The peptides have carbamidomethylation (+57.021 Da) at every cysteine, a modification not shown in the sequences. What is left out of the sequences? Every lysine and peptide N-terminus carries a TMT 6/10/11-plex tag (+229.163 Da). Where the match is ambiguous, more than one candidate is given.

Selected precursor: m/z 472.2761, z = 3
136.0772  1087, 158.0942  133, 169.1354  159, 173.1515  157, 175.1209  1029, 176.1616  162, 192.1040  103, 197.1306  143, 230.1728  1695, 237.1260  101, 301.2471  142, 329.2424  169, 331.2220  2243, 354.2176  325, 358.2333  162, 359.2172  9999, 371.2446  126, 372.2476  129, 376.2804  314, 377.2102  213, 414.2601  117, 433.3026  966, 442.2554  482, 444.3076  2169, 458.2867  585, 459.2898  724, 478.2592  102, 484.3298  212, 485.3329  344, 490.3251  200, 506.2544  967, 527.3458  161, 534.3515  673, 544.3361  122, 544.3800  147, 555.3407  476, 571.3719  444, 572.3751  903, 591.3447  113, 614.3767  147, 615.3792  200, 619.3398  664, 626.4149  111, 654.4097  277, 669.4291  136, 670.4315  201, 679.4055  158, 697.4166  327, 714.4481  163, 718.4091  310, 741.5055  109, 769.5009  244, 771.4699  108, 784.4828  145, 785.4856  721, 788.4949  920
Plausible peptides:
1. M(+15.99)ELVYTGK, 99%
Mods: oxidation on M1; Formula: C58[13C]8H109N11[15N]2O18S; Monoisotopic mass: 1413.7943 Da; Error: +8.6 ppm; Share of listed intensity explained: 26%; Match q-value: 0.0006; Species: Desulfitobacterium hafniense; Residues the ladder does not order: none
Annotated peaks:
136.0772  1087 [imm Y], 158.0942  133 [?], 169.1354  159 [?], 173.1515  157 [?], 175.1209  1029 [?], 176.1616  162 [?], 192.1040  103 [?], 197.1306  143 [?], 230.1728  1695 [intact tag], 237.1260  101 [?], 301.2471  142 [?], 329.2424  169 [?], 331.2220  2243 [?], 354.2176  325 [?], 358.2333  162 [?], 359.2172  9999 [?], 371.2446  126 [?], 372.2476  129 [?], 376.2804  314 [y1], 377.2102  213 [b1], 414.2601  117 [?], 433.3026  966 [y2], 442.2554  482 [b2-CH4SO], 444.3076  2169 [?], 458.2867  585 [?], 459.2898  724 [?], 478.2592  102 [a2], 484.3298  212 [?], 485.3329  344 [?], 490.3251  200 [?], 506.2544  967 [b2], 527.3458  161 [?], 534.3515  673 [y3], 544.3361  122 [?], 544.3800  147 [?], 555.3407  476 [b3-CH4SO], 571.3719  444 [?], 572.3751  903 [?], 591.3447  113 [a3], 614.3767  147 [?], 615.3792  200 [?], 619.3398  664 [b3], 626.4149  111 [?], 654.4097  277 [b4-CH4SO], 669.4291  136 [?], 670.4315  201 [?], 679.4055  158 [y4-H2O], 697.4166  327 [y4], 714.4481  163 [?], 718.4091  310 [b4], 741.5055  109 [?], 769.5009  244 [?], 771.4699  108 [?], 784.4828  145 [?], 785.4856  721 [?], 788.4949  920 [?]

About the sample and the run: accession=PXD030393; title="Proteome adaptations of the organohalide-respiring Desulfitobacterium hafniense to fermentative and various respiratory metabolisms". The sample was sourced from Desulfitobacterium hafniense DCB-2. Experimental condition: strain: DCB-2; material: cells; extract: OFF-Gel peptide fraction; fraction: 07. Protease for the digest: trypsin. Peptides were fragmented with HCD and the spectra were recorded on Orbitrap Fusion Lumos.